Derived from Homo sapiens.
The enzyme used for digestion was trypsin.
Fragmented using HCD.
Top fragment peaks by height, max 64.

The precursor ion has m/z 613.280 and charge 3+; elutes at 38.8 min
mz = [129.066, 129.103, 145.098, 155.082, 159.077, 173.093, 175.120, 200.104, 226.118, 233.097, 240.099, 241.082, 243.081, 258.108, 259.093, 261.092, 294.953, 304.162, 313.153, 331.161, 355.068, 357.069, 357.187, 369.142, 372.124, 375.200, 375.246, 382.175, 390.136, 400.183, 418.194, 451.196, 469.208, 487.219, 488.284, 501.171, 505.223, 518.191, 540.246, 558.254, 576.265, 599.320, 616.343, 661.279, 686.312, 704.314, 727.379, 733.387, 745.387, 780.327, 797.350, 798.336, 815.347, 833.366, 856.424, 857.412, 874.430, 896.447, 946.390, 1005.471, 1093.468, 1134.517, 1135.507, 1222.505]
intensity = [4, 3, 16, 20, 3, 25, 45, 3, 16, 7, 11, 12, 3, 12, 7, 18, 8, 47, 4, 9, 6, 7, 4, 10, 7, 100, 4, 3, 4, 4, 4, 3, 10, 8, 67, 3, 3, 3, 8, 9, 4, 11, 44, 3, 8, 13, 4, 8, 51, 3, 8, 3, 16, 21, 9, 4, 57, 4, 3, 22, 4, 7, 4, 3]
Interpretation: ATASSSAQEMEQ(deam)QLAER
ID confidence: 0.99
Formula: C72H120N22O32S; Bond coverage: 14 of 16; Protein: COP9 signalosome complex subunit 7b (COPS7B, Q9H9Q2); Location: 222-238; Organism: Homo sapiens; Neutral mass: 1836.818 Da; Order not fixed by the main ion series: A1-T2, A3-S4
Peak identities: 145.098: a2; 155.082: b2-H2O; 159.077: int(AS); 173.093: b2; 175.120: y1; 200.104: int(AQ); 226.118: b3-H2O; 233.097: int(EM-CO); 240.099: int(QE-H2O); 241.082: int(EQ(deam)-H2O); 243.081: int(EM-H2O); 258.108: int(QE); 259.093: int(EQ(deam)); 261.092: int(EM); 304.162: y2; 313.153: b4-H2O; 331.161: b4; 357.187: y3-H2O; 372.124: int(EME-H2O); 375.200: y3; 390.136: int(EME); 400.183: b5-H2O; 418.194: b5; 487.219: b6-H2O; 488.284: y4; 505.223: b6; 518.191: int(QEME); 558.254: b7-H2O; 576.265: b7; 599.320: y5-NH3; 616.343: y5; 686.312: b8-H2O; 727.379: y6-H2O; 745.387: y6; 833.366: b9; 856.424: y7-H2O; 874.430: y7; 946.390: b10-H2O; 1005.471: y8; 1134.517: y9